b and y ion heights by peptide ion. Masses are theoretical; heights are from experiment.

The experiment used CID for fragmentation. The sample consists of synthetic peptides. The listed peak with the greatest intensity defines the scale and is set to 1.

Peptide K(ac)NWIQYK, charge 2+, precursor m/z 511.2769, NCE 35
875.441 <0.180> = b6
851.441 <0.170> = y6
737.398 <1.000> = y5
712.378 <0.240> = b5
584.319 <0.240> = b4
551.319 <0.470> = y4
471.235 <0.450> = b3
438.235 <0.410> = y3
426.224 <0.020> = y6²⁺
310.176 <0.510> = y2
292.663 <0.020> = b4²⁺
285.156 <0.470> = b2
147.113 <0.040> = y1

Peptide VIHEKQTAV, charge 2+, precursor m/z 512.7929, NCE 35
907.500 <0.020> = b8
836.462 <0.040> = b7
812.426 <0.130> = y7
735.415 <0.020> = b6
675.367 <0.110> = y6
607.356 <0.010> = b5
546.325 <0.050> = y5
479.261 <0.050> = b4
463.259 <0.120> = y8²⁺
454.253 <0.570> = b8²⁺
418.735 <0.050> = b7²⁺
406.717 <1.000> = y7²⁺
368.211 <0.020> = b6²⁺
350.219 <0.110> = b3
213.160 <0.020> = b2
189.123 <0.020> = y2

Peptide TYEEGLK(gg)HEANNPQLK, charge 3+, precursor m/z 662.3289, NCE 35
1050.533 <0.030> = y9
942.466 <0.040> = y15²⁺
935.447 <0.040> = b7
919.937 <0.080> = b15²⁺
913.474 <0.050> = y8
863.395 <0.030> = b14²⁺
860.934 <1.000> = y14²⁺
799.366 <0.020> = b13²⁺
796.413 <0.250> = y13²⁺
784.431 <0.080> = y7
750.839 <0.050> = b12²⁺
731.892 <0.270> = y12²⁺
713.394 <0.130> = y6
703.381 <0.060> = y11²⁺
693.309 <0.030> = b6
646.839 <0.180> = y10²⁺
636.796 <0.090> = b10²⁺
601.278 <0.080> = b9²⁺
599.351 <0.070> = y5
580.225 <0.020> = b5
536.757 <0.030> = b8²⁺
525.770 <0.090> = y9²⁺
523.203 <0.040> = b4
485.308 <0.110> = y4
394.161 <0.050> = b3
265.118 <0.140> = b2
260.197 <0.010> = y2

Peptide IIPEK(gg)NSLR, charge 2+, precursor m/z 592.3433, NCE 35
957.511 <0.100> = y7
535.801 <0.030> = y8²⁺
479.259 <1.000> = y7²⁺
227.175 <0.020> = b2

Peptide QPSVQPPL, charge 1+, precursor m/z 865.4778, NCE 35
737.419 <0.020> = y7
734.383 <0.020> = b7
640.366 <0.020> = y6
637.330 <0.050> = b6
540.278 <0.530> = b5
454.266 <0.090> = y4
412.219 <0.050> = b4
326.207 <1.000> = y3

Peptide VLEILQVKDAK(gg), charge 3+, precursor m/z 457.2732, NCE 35
915.526 <0.020> = y7
802.442 <0.030> = y6
795.497 <0.020> = b7
696.429 <0.010> = b6
674.383 <0.060> = y5
635.872 <0.180> = y10²⁺
579.330 <1.000> = y9²⁺
575.315 <0.040> = y4
568.370 <0.020> = b5
555.332 <0.030> = b10²⁺
519.813 <0.050> = b9²⁺
514.809 <0.120> = y8²⁺
447.220 <0.050> = y3
401.725 <0.040> = y6²⁺
342.202 <0.090> = b3
337.695 <0.020> = y5²⁺
332.193 <0.030> = y2
288.161 <0.010> = y4²⁺
261.156 <0.060> = y1
213.160 <0.230> = b2

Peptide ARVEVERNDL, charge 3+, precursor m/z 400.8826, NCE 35
745.384 <0.010> = y6
646.315 <0.140> = y5
555.325 <0.060> = b5
535.273 <1.000> = b9²⁺
517.273 <0.100> = y4
487.251 <0.020> = y8²⁺
477.759 <0.080> = b8²⁺
456.257 <0.170> = b4
420.738 <0.060> = b7²⁺
373.196 <0.070> = y6²⁺
361.172 <0.020> = y3
342.687 <0.100> = b6²⁺
327.214 <0.020> = b3
323.661 <0.050> = y5²⁺
278.166 <0.140> = b5²⁺
247.129 <0.020> = y2
228.146 <0.050> = b2
132.102 <0.040> = y1

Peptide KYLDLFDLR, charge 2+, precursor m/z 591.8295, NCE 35
1054.557 <0.340> = y8
1008.540 <0.010> = b8
895.456 <0.910> = b7
891.493 <0.240> = y7
780.429 <0.030> = b6
778.409 <0.140> = y6
663.382 <0.190> = y5
633.361 <0.040> = b5
550.298 <0.080> = y4
527.782 <0.010> = y8²⁺
520.277 <0.150> = b4
405.250 <0.030> = b3
403.230 <0.040> = y3
292.166 <0.030> = b2
288.203 <1.000> = y2
275.653 <0.030> = y4²⁺
175.119 <0.030> = y1